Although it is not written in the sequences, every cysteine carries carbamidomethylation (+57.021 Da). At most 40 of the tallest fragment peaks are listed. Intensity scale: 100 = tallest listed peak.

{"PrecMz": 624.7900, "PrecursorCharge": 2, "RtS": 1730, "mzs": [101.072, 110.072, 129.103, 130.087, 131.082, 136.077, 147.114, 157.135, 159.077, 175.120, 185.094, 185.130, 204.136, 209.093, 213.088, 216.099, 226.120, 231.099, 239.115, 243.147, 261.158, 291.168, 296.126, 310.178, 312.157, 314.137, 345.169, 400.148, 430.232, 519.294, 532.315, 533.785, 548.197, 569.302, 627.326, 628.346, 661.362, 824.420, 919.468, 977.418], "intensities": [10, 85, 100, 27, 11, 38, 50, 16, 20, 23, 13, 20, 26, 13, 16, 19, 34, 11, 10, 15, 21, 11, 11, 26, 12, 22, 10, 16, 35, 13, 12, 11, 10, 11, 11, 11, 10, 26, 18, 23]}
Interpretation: TGLSCYHPEGK (confidence 0.99)
Modifications: only the fixed ones
Elemental formula: C53H81N15O18S
Calculated monoisotopic mass: 1247.5605 Da
Error: +4.0 ppm
Explained intensity: 48%
Measured neutral mass: 1247.565 Da
Fragment matches: y1-H2O = 129.103 | immonium H = 110.072 | y1 = 147.114 | immonium Y = 136.077 | y4 = 430.232 | y1-NH3 = 130.087 | y2 = 204.136 | y8 = 977.418 | b2 = 159.077 | a2 = 131.082 | int SCYH = 548.197

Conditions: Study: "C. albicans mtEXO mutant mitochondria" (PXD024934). Taxon: Candida albicans. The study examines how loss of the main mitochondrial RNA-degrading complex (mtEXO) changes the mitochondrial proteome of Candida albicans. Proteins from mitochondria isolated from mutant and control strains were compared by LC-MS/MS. Experimental condition: material: isolated mitochondria; extract: FASP trypsin digest. The peptides result from digestion with trypsin. Instrument: LTQ Orbitrap Elite, HCD.